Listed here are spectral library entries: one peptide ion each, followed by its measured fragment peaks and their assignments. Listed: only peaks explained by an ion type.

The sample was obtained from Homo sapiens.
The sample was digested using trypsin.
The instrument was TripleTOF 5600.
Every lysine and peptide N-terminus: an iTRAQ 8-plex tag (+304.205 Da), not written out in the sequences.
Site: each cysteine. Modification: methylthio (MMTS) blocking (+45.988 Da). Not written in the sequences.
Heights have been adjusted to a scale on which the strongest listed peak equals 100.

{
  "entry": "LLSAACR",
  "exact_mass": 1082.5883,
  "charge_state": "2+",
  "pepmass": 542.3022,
  "ions": [[158.092, 18, "y(1)-NH3"], [175.120, 33, "y(1)"], [305.213, 34, "whole tag"], [307.095, 12, "y(2)-NH3"], [390.306, 12, "a(1)"], [418.297, 100, "b(1)"], [466.194, 9, "y(4)"], [531.378, 64, "b(2)"], [553.226, 29, "y(5)"], [600.408, 11, "b(3)-H2O"], [618.417, 10, "b(3)"], [666.314, 45, "y(6)"], [689.449, 12, "b(4)"], [760.499, 11, "b(5)"]]
}
Probability: 99%

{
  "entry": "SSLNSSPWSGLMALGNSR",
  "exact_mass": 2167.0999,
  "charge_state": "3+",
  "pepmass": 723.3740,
  "ions": [[159.093, 65, "immonium W"], [175.118, 13, "y(1)"], [392.246, 16, "b(1)"], [433.217, 100, "y(4)"], [461.273, 16, "b(2)-H2O"], [479.274, 26, "b(2)"], [574.345, 18, "b(3)-H2O"], [592.355, 25, "b(3)"], [617.342, 57, "y(6)"], [706.386, 36, "b(4)"], [730.347, 11, "y(7)-H2O"], [748.372, 55, "y(7)"], [844.441, 13, "y(8)-NH3"], [861.444, 10, "y(8)"], [862.449, 36, "b(6)-H2O"], [880.460, 26, "b(6)"], [1191.616, 10, "y(11)"], [1288.646, 16, "y(12)"]]
}
Probability: 99%

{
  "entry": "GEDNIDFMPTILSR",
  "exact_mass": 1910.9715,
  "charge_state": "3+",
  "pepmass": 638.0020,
  "ions": [[158.091, 16, "y(1)-NH3"], [171.112, 12, "internal-PT-CO"], [175.121, 15, "y(1)"], [181.097, 15, "internal-PT-H2O"], [199.109, 13, "internal-PT"], [305.212, 12, "whole tag"], [343.715, 7, "y(6)++"], [362.232, 22, "b(1)"], [488.320, 11, "y(4)"], [491.286, 7, "b(2)"], [606.306, 32, "b(3)"], [668.403, 16, "y(6)-H2O"], [669.389, 11, "y(6)-NH3"], [686.420, 100, "y(6)"], [702.336, 7, "b(4)-H2O"], [703.309, 4, "b(4)-NH3"], [720.349, 55, "b(4)"], [817.461, 16, "y(7)"], [947.500, 4, "y(8)-NH3"], [948.443, 35, "b(6)"], [1079.548, 11, "y(9)"], [1095.548, 11, "b(7)"]]
}
Probability: 90%

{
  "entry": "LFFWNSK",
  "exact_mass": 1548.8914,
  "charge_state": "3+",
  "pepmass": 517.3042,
  "ions": [[159.092, 100, "immonium W"], [305.210, 12, "whole tag"], [390.303, 13, "a(1)"], [418.295, 55, "b(1)"], [451.315, 28, "y(1)"], [520.337, 5, "y(2)-H2O"], [538.351, 26, "y(2)"], [565.365, 57, "b(2)"], [635.356, 9, "y(3)-NH3"], [652.383, 13, "y(3)"], [684.442, 7, "a(3)"], [712.430, 24, "b(3)"], [821.442, 3, "y(4)-NH3"], [870.515, 4, "a(4)"], [898.508, 3, "b(4)"]]
}
Probability: 99%

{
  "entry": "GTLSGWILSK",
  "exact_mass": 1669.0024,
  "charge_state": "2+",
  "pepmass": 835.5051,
  "ions": [[362.231, 5, "b(1)"], [445.278, 4, "b(2)-H2O"], [451.311, 9, "y(1)"], [463.284, 4, "b(2)"], [538.352, 5, "y(2)"], [635.406, 2, "a(4)"], [645.381, 1, "b(4)-H2O"], [651.424, 5, "y(3)"], [663.399, 4, "b(4)"], [720.411, 7, "b(5)"], [764.519, 2, "y(4)"], [906.500, 7, "b(6)"], [950.602, 1, "y(5)"], [1019.564, 4, "b(7)"], [1094.645, 3, "y(7)"], [1670.003, 100, "parent"]]
}
Probability: 99%